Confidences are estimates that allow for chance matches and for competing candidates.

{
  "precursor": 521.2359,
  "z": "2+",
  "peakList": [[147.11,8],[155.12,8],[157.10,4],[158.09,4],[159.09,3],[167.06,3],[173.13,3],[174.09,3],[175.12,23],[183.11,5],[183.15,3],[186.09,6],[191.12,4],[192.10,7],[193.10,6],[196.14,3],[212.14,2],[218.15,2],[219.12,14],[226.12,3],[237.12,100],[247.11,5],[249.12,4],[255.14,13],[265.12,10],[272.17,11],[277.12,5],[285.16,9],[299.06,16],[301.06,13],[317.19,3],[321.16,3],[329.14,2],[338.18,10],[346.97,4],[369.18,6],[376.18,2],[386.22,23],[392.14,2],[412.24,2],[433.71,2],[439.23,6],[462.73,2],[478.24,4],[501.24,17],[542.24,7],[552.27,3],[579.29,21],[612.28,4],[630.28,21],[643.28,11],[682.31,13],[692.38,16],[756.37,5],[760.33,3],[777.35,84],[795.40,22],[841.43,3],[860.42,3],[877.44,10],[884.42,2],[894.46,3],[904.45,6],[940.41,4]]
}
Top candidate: TYFEDNPR - very strong
Chemical formula: C46H64N12O16; Theoretical neutral mass: 1040.4563 Da; Mass error: +0.9 ppm; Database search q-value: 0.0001; Taxon: Homo sapiens; Neutral mass: 1040.457 Da
Peak identities: y1-NH3 = 158.09; y1 = 175.12; a2 = 237.12; b2-H2O = 247.11; internal FE-CO = 249.12; y2-NH3 = 255.14; b2 = 265.12; y2 = 272.17; internal FE = 277.12; y3-NH3 = 369.18; y3 = 386.22; internal FED = 392.14; y4 = 501.24; y5-H2O = 612.28; y5 = 630.28; y6-NH3 = 760.33; y6 = 777.35; y7 = 940.41

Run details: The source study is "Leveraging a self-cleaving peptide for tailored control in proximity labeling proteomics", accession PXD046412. Sample from Homo sapiens. Proteolytic enzyme: trypsin. The measurements were made on Q Exactive HF. Charge deconvolution was applied to those fragments whose charge was readable.